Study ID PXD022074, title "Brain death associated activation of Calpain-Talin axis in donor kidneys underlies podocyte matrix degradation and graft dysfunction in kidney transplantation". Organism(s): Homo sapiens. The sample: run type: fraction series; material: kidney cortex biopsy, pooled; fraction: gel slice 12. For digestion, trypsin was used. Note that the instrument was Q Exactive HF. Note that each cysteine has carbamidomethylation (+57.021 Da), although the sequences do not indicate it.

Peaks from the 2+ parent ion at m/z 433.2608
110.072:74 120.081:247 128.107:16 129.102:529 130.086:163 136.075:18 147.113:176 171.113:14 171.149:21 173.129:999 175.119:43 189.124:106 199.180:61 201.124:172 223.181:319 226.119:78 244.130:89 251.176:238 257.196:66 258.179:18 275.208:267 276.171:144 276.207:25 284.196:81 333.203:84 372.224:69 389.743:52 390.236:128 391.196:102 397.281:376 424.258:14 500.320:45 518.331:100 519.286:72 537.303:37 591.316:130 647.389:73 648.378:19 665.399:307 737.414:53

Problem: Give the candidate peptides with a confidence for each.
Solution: SLFKDKK
Confidence: 0.99
Could also be: n/a

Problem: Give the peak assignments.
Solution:
a2	173.129
y1-H2O	129.102
y5	665.399
y2	275.208
imm F	120.081
y1	147.113
b2	201.124
y1-NH3	130.086
internal FK	276.171
b5	591.316
y3	390.236
internal FKD	391.196
y4	518.331
internal KD	244.130
y5++	333.203
y5-H2O	647.389
y3-H2O	372.224
y2-H2O	257.196
y6++	389.743
y4-H2O	500.320
y5-NH3	648.378
y2-NH3	258.179
p-H2O++	424.258

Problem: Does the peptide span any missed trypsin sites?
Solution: Missed cleavage count: 2; located after K4 and K6.